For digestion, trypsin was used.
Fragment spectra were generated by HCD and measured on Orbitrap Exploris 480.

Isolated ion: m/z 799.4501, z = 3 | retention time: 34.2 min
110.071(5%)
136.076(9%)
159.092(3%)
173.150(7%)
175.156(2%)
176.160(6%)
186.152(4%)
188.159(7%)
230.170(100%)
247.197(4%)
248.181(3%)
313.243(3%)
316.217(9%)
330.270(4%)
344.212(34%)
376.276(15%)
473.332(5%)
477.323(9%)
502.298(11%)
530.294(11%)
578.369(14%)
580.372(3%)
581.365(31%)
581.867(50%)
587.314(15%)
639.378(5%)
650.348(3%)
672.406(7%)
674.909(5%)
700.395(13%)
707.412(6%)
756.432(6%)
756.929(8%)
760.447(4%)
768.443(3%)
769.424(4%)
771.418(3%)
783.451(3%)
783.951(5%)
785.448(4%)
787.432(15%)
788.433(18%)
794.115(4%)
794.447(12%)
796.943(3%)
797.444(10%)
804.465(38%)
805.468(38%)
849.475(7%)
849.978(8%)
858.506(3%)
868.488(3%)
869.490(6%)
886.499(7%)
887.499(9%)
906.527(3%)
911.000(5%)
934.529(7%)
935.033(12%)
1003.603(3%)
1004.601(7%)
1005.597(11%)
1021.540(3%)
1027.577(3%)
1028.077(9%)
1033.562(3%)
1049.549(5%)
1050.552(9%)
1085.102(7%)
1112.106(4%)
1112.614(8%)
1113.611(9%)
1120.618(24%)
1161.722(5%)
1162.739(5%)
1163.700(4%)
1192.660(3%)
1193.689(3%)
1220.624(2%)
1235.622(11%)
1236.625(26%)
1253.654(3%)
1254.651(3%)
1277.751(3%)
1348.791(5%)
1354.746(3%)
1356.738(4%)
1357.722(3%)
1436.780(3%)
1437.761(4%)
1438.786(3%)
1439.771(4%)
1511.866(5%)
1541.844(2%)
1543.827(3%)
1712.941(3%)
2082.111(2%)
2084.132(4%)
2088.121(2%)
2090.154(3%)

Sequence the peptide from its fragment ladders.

The neutral mass of the precursor (m/z 799.4501, 3+) is 2395.328 Da.

y ladder as read from the C-terminus, with water plus a proton (19.018) as the base:
y1 376.276: +357.258 = K(+229.16)
y2 477.323: +101.047 = T
y3 578.369: +101.046 = T
y4 707.412: +129.043 = E
y5 804.465: +97.053 = P
y6 1161.722: +357.257 = K(+229.16)
The gap from the last y ion to the whole peptide (MH+) is 1234.61, which corresponds to an unassigned stretch

b series, N-terminal end first, starting from the mass of a proton (1.007):
b1 344.212: +343.205 = N with the terminal +229.16
b2 530.294: +186.082 = W
b3 587.314: +57.020 = G
b4 700.395: +113.081 = L/I
b5 787.432: +87.037 = S
b6 886.499: +99.067 = V
b7 1049.549: +163.050 = Y
b? 1235.622: +186.073 = maybe W, or A + D, or E + G; order not shown

From these steps alone: [TMT6plex]-NWGLSVY(186.073 Da)K[TMT6plex]PETTK[TMT6plex]. Leu and Ile weigh the same, so both are written L.

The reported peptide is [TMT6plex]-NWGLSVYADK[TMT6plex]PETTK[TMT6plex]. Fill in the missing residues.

AD accounts for the 186.073 gap (calc. 186.064).
Whole peptide: calculated 2395.336 Da, measured 2395.328.

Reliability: high
Fragment matches:
mz,ion
136.076,imm. Y
159.092,imm. W
230.170,intact tag
316.217,a1
344.212,b1
376.276,y1
477.323,y2
502.298,a2
530.294,b2
578.369,y3
581.365,y6²⁺
587.314,b3
672.406,a4
700.395,b4
707.412,y4
769.424,b5-H2O
787.432,b5
788.433,b10-NH3²⁺
796.943,b10²⁺
804.465,y5
805.468,y10²⁺
858.506,a6
868.488,b6-H2O
886.499,b6
1049.549,b7
1161.722,y6
1235.622,b9